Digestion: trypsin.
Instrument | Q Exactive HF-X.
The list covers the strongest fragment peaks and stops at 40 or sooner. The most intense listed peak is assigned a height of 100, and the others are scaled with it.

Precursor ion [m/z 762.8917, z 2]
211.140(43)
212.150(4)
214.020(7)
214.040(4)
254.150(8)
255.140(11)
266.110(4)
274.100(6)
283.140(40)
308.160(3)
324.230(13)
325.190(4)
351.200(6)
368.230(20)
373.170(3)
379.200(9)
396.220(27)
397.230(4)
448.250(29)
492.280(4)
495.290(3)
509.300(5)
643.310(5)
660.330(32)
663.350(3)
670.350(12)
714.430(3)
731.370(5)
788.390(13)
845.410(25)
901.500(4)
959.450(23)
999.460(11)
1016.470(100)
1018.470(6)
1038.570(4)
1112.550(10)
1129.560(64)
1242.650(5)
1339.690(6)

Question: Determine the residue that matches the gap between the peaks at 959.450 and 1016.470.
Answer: Subtraction gives 57.020, which matches the residue mass of glycine (G) (57.021).

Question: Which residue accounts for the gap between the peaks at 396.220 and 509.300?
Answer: The spacing of 113.080 matches leucine or isoleucine (L/I), whose residue mass is 113.084.

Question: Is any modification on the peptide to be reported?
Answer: No, nothing to report.

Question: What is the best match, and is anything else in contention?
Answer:
#1 ANPIIGNGGAPDTTAR, 99%

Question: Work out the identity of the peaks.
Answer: y11+ at 1016.470, y12+ at 1129.560, b3+ at 283.140, y6+ at 660.330, y4+ at 448.250, b4+ at 396.220, y9+ at 845.410, y10+ at 959.450, a4+ at 368.230, internal PII at 324.230, y8+ at 788.390, y14++ at 670.350, y11-NH3+ at 999.460, b4-NH3+ at 379.200, y14+ at 1339.690, y7+ at 731.370, y6-NH3+ at 643.310, y13+ at 1242.650, b5+ at 509.300, b5-NH3+ at 492.280, b3-NH3+ at 266.110, b7-NH3+ at 663.350, internal PIIGN at 495.290

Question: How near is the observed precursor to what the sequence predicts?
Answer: We calculate m/z 762.8919, so the error is -0.2 ppm.

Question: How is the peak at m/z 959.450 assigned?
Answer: The peak at m/z 959.450 belongs to y10+, i.e. the last 10 residues (NGGAPDTTAR), charge 1+.